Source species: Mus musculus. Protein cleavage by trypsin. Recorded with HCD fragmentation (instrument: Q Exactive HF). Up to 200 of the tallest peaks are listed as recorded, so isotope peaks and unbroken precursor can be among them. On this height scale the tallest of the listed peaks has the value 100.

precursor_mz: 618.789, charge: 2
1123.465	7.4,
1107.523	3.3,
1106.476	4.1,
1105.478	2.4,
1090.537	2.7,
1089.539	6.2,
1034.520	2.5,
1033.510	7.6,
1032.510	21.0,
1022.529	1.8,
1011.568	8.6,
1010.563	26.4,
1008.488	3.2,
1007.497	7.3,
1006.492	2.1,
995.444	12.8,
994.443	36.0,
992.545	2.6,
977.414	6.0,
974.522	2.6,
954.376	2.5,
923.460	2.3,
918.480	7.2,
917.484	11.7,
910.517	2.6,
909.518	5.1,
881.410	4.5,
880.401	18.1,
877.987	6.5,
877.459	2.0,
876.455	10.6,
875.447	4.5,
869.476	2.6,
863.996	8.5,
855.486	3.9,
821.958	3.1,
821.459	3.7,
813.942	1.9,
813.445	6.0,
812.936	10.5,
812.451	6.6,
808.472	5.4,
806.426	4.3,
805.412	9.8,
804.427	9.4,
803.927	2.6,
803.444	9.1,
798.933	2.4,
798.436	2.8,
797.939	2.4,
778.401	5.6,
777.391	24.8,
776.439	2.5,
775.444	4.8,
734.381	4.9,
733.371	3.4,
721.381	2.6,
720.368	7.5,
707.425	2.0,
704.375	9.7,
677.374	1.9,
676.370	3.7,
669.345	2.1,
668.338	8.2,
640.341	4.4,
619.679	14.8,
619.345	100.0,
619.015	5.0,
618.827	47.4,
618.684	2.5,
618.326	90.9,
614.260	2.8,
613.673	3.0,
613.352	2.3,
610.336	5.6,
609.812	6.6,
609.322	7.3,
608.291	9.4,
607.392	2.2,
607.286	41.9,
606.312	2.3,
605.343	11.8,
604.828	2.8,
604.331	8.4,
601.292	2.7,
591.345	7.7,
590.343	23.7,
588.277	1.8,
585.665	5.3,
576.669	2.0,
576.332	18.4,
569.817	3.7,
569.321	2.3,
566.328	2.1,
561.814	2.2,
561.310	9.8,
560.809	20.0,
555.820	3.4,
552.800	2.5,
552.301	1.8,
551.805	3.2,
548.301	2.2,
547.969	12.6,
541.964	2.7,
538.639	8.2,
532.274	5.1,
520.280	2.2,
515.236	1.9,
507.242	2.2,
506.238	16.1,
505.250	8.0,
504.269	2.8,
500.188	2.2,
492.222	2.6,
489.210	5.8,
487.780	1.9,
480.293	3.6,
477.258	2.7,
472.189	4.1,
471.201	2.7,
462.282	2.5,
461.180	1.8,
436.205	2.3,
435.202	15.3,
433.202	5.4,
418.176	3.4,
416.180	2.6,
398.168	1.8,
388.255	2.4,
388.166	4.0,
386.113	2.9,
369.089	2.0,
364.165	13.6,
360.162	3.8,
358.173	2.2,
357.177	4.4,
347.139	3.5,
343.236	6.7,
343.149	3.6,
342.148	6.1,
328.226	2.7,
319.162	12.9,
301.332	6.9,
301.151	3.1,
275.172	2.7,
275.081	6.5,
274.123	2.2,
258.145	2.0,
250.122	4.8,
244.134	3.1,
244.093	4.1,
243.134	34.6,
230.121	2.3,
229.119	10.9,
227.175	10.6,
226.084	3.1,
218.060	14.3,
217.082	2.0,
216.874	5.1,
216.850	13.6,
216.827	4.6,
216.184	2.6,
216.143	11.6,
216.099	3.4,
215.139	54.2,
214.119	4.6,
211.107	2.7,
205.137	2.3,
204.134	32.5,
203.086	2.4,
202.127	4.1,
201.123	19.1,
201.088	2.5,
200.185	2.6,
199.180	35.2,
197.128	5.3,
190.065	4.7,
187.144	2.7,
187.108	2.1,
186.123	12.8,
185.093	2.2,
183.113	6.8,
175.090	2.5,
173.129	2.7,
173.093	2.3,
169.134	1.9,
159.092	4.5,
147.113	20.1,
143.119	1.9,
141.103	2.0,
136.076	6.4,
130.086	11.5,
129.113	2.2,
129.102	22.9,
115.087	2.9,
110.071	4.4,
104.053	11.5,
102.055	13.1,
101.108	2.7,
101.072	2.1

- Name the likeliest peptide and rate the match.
  1. LENCGITAANCK (confidence 99%)

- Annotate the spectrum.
  215.139: a2+ | 607.286: y6+ | 994.443: y10+ | 243.134: b2+ | 777.391: y8+ | 129.102: y1-H2O+ | 147.113: y1+ | 880.401: y9+ | 506.238: y5+ | 435.202: y4+ | 364.165: y3+ | 102.055: imm. E | 995.444: y10+ 13C | 216.143: a2+ 13C | 130.086: y1-NH3+ | 608.291: y6+ 13C | 720.368: y7+ | 275.081: internal-NCG | 977.414: y10-NH3+ | 489.210: y5-NH3+ | 250.122: y2+ | 881.410: y9+ 13C | 357.177: b3+ | 388.166: internal-NCGI | 347.139: y3-NH3+ | 418.176: y4-NH3+ | 244.134: b2+ 13C | 101.108: imm. K | 1105.478: y11-H2O+ | 436.205: y4+ 13C | 358.173: internal-TAAN | 507.242: y5+ 13C | 274.123: internal-CGI
Further peaks fit a co-eluting peptide: DGYRLVVNDGK, 2+, precursor 618.32. Ions: 204.134: y2+ | 319.162: y3+ | 433.202: y4+ | 492.222: b4+ | 532.274: y5+ | 704.375: b6+ | 803.444: b7+ | 917.484: b8+ | 1032.510: b9+ | 1089.539: b10+